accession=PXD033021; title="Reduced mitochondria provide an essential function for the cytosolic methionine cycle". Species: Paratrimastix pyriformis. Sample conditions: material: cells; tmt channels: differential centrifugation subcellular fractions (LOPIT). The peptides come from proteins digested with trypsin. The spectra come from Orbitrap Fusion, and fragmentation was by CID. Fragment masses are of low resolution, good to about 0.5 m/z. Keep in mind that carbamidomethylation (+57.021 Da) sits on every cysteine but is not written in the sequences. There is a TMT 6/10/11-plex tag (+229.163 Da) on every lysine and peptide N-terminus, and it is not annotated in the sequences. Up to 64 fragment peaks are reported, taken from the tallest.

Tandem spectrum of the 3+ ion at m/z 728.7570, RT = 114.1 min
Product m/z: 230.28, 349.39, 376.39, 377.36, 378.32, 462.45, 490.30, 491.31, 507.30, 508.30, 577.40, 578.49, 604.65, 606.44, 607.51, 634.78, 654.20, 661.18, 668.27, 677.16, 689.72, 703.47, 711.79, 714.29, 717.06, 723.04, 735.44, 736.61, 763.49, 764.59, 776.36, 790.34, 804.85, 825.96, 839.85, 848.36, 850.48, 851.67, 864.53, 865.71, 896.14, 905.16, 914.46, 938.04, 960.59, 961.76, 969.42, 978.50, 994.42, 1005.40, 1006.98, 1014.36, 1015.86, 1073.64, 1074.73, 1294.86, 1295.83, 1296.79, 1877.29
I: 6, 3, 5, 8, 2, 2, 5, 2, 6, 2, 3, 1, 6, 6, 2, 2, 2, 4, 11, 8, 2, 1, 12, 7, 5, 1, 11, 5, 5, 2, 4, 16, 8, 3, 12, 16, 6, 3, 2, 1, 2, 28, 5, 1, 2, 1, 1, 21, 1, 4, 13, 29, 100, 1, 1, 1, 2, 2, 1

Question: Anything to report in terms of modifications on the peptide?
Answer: Negative.

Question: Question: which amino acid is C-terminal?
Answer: K (lysine).

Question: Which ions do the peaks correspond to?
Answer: 376.39: y1 +K; 507.30: y2 +M; 606.44: y3 +V; 735.44: y4 +E; 850.48: y5 +D; 604.65: y6(2+) +K; 661.18: y7(2+) +L; 711.79: y8(2+) +T; 848.36: y11(2+) +SGE; 377.36: b1 +F; 577.40: b3 +LS; 763.49: b5 +GE; 864.53: b6 +T; 668.27: b8(2+) +LK; 790.34: b10(2+) +DE; 839.85: b11(2+) +V; 905.16: b12(2+) +M; 349.39: a1; 378.32: b1 isotope; 508.30: y2 isotope; 578.49: b3 isotope; 607.51: y3 isotope; 736.61: y4 isotope; 764.59: b5 isotope; 851.67: y5 isotope; 865.71: b6 isotope

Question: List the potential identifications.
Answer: FLSGETLKDEVMK
Certainty: 99%
Lower-ranked matches: none

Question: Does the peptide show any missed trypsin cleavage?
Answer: Missed cleavages: 1; C-terminal to K8.

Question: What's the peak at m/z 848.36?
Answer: You are looking at y11(2+) at m/z 848.36, which corresponds to the last 11 residues (SGETLKDEVMK), charge 2+.

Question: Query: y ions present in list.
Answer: y1, y2, y3, y4, y5, y6, y7, y8 and y11.